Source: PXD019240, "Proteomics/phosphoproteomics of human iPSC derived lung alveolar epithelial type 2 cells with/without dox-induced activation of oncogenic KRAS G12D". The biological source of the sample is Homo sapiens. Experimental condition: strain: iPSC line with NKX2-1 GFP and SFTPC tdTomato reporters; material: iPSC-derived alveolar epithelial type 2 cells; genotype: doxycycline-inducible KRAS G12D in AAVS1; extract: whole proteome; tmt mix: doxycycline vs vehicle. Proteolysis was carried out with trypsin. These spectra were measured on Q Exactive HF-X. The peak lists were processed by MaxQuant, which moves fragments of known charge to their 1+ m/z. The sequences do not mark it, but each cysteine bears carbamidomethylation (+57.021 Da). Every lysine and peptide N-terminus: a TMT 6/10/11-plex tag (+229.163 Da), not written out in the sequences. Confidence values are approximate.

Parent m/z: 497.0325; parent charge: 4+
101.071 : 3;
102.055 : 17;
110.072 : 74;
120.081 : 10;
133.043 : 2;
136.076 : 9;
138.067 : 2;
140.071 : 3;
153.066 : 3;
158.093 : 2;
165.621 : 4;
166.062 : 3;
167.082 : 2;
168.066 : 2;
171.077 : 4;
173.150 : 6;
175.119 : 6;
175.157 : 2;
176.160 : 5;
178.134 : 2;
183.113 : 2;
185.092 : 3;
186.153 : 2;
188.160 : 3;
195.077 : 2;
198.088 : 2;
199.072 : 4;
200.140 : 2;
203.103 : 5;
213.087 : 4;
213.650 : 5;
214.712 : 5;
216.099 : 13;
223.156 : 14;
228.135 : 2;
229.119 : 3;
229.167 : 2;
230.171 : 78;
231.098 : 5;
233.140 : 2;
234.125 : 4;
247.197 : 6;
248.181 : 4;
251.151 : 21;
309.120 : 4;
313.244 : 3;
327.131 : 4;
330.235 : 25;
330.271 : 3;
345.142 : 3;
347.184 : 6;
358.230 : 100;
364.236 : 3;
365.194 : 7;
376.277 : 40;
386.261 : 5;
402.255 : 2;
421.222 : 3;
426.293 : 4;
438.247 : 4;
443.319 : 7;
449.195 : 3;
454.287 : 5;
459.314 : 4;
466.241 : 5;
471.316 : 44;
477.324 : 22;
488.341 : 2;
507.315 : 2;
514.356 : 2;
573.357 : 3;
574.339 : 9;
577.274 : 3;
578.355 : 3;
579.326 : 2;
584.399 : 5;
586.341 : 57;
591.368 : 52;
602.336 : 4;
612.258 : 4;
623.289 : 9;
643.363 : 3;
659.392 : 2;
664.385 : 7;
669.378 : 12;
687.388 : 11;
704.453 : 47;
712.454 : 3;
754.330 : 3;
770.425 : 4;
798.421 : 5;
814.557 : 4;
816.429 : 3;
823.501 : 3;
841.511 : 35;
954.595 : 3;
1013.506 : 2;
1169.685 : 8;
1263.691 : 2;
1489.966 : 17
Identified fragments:
* 101.071 = imm Q
* 102.055 = imm E
* 110.072 = imm H
* 198.088 = internal-TN-H2O
* 200.140 = internal-NL-CO
* 203.103 = internal-TE-CO
* 213.087 = internal-TE-H2O
* 216.099 = internal-TN
* 223.156 = internal-LH-CO
* 228.135 = internal-NL
* 229.119 = internal-LD
* 230.171 = whole tag
* 231.098 = internal-TE
* 251.151 = internal-LH
* 327.131 = internal-ETN-H2O
* 330.235 = a1
* 345.142 = internal-ETN
* 358.230 = b1
* 364.236 = internal-LHL
* 365.194 = internal-NLH
* 376.277 = y1
* 443.319 = a2
* 454.287 = b2-NH3
* 459.314 = y2-H2O
* 466.241 = internal-TNLH
* 471.316 = b2
* 477.324 = y2
* 573.357 = y3-H2O
* 574.339 = y3-NH3
* 586.341 = b3
* 591.368 = y3
* 659.392 = a4
* 669.378 = b4-H2O
* 687.388 = b4
* 704.453 = y4
* 798.421 = b5-H2O
* 816.429 = b5
* 823.501 = y5-H2O
* 841.511 = y5
* 954.595 = y6
* 1013.506 = b7-H2O
* 1169.685 = y8
Peptide matches:
#1 QLDTETNLHLNTK	0.99
Modifications: only the fixed ones
Error: +0.7 ppm
Explained intensity: 77%
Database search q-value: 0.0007
Protein: Nucleoprotein TPR (TPR, P12270)
Location: 879-891
Organism: Homo sapiens